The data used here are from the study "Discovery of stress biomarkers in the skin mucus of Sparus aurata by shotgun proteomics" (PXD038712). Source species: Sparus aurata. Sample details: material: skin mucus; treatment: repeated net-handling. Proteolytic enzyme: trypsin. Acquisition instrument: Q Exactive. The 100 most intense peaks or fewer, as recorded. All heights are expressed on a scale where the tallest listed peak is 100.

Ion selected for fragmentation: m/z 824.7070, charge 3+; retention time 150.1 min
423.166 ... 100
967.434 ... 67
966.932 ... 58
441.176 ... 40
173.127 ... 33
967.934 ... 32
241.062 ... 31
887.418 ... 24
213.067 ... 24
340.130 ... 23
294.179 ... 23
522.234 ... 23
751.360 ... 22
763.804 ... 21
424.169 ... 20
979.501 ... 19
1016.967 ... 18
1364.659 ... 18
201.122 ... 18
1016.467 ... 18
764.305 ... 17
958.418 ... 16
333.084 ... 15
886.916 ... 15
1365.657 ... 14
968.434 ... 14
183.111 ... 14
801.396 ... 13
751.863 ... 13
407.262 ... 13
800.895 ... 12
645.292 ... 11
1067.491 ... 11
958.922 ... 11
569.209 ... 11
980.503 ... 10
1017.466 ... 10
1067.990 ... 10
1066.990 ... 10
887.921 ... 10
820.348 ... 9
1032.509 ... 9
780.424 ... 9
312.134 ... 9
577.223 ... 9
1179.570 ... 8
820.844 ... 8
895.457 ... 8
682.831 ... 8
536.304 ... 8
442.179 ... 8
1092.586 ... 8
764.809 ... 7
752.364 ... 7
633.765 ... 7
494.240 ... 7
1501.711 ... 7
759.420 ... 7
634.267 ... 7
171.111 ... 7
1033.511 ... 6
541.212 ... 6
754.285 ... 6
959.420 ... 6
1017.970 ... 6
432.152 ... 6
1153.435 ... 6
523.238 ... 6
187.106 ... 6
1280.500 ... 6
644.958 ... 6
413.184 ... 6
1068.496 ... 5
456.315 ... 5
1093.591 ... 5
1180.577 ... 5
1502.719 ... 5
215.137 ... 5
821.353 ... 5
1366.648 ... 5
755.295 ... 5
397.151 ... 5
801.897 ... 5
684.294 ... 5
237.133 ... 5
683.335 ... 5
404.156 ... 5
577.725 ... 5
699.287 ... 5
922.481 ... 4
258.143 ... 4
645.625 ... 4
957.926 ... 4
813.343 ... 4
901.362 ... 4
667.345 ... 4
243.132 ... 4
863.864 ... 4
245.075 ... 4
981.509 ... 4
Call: C(+39.99)PVTVC(+57.02)GDVHGQFHDLMELFK
Est. probability: 0.75
Identified fragments:
173.127 → int(VT-CO)
183.111 → int(VT-H2O)
201.122 → int(VT)
213.067 → a2
215.137 → int(EL-CO)
237.133 → int(VH)
241.062 → b2
243.132 → int(EL)
294.179 → y2
312.134 → a3
333.084 → int(C(+57.02)GD)
340.130 → b3
407.262 → y3
413.184 → a4
423.166 → b4-H2O
424.169 → b4-H2O isotope
432.152 → int(VC(+57.02)GD)
441.176 → b4
442.179 → b4 isotope
522.234 → b5-H2O
523.238 → b5-H2O isotope
536.304 → y4
667.345 → y5
682.831 → y11^2
683.335 → y11^2 isotope
751.360 → y12^2
751.863 → y12^2 isotope
752.364 → y12^2 2nd isotope
780.424 → y6
800.895 → y13^2
801.396 → y13^2 isotope
801.897 → y13^2 2nd isotope
886.916 → y15^2
887.418 → y15^2 isotope
887.921 → y15^2 2nd isotope
895.457 → y7
957.926 → y16-H2O^2
958.418 → y16-NH3^2
958.922 → y16-NH3^2 isotope
959.420 → y16-NH3^2 2nd isotope
966.932 → y16^2
967.434 → y16^2 isotope
967.934 → y16^2 2nd isotope
968.434 → y16^2 3rd isotope
1016.467 → y17^2
1016.967 → y17^2 isotope
1017.466 → y17^2 2nd isotope
1017.970 → y17^2 3rd isotope
1032.509 → y8
1033.511 → y8 isotope
1066.990 → y18^2
1067.491 → y18^2 isotope
1067.990 → y18^2 2nd isotope
1068.496 → y18^2 3rd isotope
1179.570 → y9
1180.577 → y9 isotope
1364.659 → y11
1365.657 → y11 isotope
1501.711 → y12
1502.719 → y12 isotope